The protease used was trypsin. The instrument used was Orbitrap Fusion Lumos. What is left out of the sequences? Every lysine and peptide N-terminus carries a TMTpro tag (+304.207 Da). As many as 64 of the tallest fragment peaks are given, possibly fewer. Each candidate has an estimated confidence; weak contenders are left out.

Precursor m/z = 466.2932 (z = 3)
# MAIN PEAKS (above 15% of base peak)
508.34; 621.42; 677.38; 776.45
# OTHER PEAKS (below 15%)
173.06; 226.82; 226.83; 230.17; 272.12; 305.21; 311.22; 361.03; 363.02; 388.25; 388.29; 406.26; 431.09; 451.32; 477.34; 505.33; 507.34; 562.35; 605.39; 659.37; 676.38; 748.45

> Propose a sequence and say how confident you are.
- TVGDVLGK - 0.99

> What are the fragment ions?
173.06 (int. GD) | 272.12 (int. VGD) | 305.21 (tag ion) | 311.22 (y3++) | 406.26 (b1) | 451.32 (y1) | 477.34 (a2) | 505.33 (b2) | 508.34 (y2) | 562.35 (b3) | 621.42 (y3) | 659.37 (b4-H2O) | 677.38 (b4) | 748.45 (a5) | 776.45 (b5)

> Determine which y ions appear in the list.
y1, y2 and y3.

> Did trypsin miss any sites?
No missed cleavages.